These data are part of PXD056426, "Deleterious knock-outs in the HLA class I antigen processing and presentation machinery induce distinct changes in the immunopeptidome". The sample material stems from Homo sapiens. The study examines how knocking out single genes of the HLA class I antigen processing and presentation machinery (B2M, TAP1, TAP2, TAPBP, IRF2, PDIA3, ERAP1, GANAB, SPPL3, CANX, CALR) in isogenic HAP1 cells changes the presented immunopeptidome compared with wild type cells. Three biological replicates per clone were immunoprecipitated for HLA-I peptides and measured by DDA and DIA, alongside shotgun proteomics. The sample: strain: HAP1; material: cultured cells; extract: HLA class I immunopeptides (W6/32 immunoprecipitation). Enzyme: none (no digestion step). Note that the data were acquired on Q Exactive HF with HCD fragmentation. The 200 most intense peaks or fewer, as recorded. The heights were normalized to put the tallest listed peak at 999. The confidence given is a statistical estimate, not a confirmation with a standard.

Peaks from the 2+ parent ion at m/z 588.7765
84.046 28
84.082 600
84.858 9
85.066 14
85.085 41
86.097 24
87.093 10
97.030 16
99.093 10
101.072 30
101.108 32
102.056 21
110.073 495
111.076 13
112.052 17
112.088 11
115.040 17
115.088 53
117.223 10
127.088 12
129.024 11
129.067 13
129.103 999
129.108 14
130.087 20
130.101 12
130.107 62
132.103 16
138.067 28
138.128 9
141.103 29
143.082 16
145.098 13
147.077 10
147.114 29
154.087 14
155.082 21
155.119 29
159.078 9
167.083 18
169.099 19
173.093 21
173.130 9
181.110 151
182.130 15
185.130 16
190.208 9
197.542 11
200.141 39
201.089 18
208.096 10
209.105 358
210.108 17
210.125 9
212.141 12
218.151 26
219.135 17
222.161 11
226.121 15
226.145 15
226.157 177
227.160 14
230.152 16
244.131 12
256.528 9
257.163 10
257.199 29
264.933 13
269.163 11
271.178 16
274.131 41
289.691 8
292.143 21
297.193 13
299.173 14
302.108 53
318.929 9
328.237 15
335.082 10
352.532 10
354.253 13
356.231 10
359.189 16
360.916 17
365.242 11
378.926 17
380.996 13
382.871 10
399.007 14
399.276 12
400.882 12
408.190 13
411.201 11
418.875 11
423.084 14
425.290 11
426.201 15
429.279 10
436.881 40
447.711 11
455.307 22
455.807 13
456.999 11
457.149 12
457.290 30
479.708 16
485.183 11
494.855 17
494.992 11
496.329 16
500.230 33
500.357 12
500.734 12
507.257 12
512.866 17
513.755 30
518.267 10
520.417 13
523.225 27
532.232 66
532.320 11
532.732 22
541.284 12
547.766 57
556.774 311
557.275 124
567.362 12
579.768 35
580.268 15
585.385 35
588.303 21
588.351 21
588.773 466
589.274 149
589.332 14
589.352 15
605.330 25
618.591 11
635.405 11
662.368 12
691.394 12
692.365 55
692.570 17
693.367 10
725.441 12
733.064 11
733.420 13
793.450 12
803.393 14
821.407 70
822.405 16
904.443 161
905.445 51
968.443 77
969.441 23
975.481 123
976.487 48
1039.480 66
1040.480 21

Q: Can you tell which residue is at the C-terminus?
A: Residue: leucine or isoleucine (L/I).

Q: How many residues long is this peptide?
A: 10 residues long.

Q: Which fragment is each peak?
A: 132.103 y1, 219.135 y2, 605.330 y5, 692.365 y6, 821.407 y7, 968.443 y8, 1039.480 y9, 209.105 b2, 485.183 b4, 479.708 b8 2+, 523.225 b9 2+, 803.393 y7-H2O, 904.443 y8-CH4SO, 975.481 y9-CH4SO, 292.143 b3-CH4SO, 181.110 a2, 556.774 prec-CH4SO 2+, 579.768 prec-H2O 2+, 588.773 prec 2+, 84.046 E-H2O immonium, 86.097 L/I immonium, 102.056 E immonium, 110.073 H immonium, 112.088 R-NH3 immonium, 111.076 H immonium isotope, 210.108 b2 isotope, 557.275 prec-CH4SO 2+ isotope, 580.268 prec-H2O 2+ isotope, 589.274 prec 2+ isotope, 693.367 y6 isotope, 822.405 y7 isotope, 905.445 y8-CH4SO isotope, 969.441 y8 isotope, 976.487 y9-CH4SO isotope, 1040.480 y9 isotope

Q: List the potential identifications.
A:
1) HAM[Oxidation]ESTRESL (0.99)

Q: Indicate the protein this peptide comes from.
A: Structural maintenance of chromosomes protein 3 (SMC3, Q9UQE7), residues 768 to 777.

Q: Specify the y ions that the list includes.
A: y1, y2, y5, y6, y7, y8 and y9.

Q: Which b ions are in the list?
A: b2, b4, b8 and b9.

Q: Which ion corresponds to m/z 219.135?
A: m/z 219.135 is labelled y2, which refers to the last 2 residues (SL), charge 1+.